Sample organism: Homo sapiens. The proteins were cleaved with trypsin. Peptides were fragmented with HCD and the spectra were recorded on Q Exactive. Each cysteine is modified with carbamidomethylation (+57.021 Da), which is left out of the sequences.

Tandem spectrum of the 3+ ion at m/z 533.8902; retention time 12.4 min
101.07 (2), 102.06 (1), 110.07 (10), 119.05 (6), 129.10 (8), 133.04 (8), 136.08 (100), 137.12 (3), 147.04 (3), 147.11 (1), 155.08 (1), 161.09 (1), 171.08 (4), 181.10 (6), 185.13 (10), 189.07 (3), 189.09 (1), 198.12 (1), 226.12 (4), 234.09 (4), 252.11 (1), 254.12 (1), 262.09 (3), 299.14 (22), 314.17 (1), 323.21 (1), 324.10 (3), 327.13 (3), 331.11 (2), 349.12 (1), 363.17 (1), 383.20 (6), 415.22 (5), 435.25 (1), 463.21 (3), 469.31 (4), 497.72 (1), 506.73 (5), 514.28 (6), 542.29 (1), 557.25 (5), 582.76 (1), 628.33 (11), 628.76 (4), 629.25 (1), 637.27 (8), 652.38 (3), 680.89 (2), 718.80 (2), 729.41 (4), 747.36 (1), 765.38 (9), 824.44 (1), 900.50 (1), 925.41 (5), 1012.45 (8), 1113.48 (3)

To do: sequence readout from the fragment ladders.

The precursor at m/z 533.8902, charge 3+, has a neutral mass of 1598.649 Da.

y series, read from the C-terminus, starting from water plus a proton (19.018):
y1 185.13: +166.11 = R(+10.01)
y2 314.17: +129.04 = E
y3 415.22: +101.05 = T
y4 514.28: +99.06 = V
y5 628.33: +114.05 = N
y6 765.38: +137.05 = H
y7 925.41: +160.03 = C(+57.02)
y8 1012.45: +87.04 = S
What remains between the final y ion and the whole peptide (MH+)? 587.21 = an unread stretch

These steps get as far as [587.21 Da]SCHNVTER(+10), leaving the gaps open.

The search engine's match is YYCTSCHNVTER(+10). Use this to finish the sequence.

587.21 = YYC(cam)T (calculated 587.205)
Calculated mass 1598.648 Da; observed 1598.649 Da.

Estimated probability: 99%
Annotated peaks: y1 185.13 | y2 314.17 | y3 415.22 | y4 514.28 | y5 628.33 | y6 765.38 | y6++ 383.20 | y7 925.41 | y7++ 463.21 | y8 1012.45 | y8++ 506.73 | y9++ 557.25 | y10++ 637.27 | y11++ 718.80 | b2 327.13 | y8-H2O++ 497.72 | y10-NH3++ 628.76 | a2 299.14 | internal-TS-CO 161.09 | internal-TS-H2O 171.08 | internal-TS 189.09 | internal-CT-CO 234.09 | internal-HN 252.11 | internal-CT 262.09 | internal-YC 324.10 | E immonium 102.06 | H immonium 110.07 | C(cam) immonium 133.04 | Y immonium 136.08